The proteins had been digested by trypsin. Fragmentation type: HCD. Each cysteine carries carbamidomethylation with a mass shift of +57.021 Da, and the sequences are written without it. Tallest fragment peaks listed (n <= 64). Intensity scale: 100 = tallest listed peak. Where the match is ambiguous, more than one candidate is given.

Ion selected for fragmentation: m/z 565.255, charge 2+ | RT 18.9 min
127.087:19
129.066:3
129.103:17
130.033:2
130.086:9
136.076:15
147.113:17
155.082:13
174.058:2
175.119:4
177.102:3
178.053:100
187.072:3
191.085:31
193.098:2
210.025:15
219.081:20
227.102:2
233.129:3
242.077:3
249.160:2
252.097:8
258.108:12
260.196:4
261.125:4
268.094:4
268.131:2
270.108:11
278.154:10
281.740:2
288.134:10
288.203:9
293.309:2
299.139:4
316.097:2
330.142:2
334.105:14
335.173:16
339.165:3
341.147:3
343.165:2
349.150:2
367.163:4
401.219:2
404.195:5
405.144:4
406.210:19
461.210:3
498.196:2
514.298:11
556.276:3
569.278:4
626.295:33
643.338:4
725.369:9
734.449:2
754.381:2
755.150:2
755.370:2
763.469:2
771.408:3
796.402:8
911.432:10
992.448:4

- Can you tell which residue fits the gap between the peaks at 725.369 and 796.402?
  Measured gap 71.033 versus residue mass 71.037: a match to alanine (A).

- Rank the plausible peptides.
  M[Oxidation]ADAVGYAGMK (confident, 99%)

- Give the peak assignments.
  147.11 y1 +K, 278.15 y2 +M, 335.17 y3 +G, 406.21 y4 +A, 569.28 y5 +Y, 626.30 y6 +G, 725.37 y7 +V, 796.40 y8 +A, 911.43 y9 +D, 219.08 b2 +M[Oxidation]A, 334.11 b3 +D, 405.14 b4 +A, 129.10 y1-H2O, 130.09 y1-NH3, 261.13 y2-NH3, 155.08 b2-CH4SO, 270.11 b3-CH4SO, 316.10 b3-H2O, 341.15 b4-CH4SO, 191.09 a2, 129.07 internal AG, 187.07 internal AD, 258.11 internal ADA, 349.15 internal GYAG, 136.08 immonium Y